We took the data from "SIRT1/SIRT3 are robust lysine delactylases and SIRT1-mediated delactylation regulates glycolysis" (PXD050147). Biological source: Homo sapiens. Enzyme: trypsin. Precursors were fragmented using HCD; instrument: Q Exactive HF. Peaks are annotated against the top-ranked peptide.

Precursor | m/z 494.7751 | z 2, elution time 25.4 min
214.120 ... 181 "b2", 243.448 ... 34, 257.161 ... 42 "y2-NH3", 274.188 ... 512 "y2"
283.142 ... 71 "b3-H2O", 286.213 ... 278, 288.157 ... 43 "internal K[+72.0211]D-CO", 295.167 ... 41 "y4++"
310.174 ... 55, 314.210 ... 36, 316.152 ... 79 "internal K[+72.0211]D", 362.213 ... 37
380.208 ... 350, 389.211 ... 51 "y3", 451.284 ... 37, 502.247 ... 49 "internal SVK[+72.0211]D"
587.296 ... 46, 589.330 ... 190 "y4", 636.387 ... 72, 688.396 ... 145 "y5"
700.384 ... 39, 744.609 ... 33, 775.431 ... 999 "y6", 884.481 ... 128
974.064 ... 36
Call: NVSVK[+72.0211]DVR (confidence 75%)
Observed mass: 987.536 Da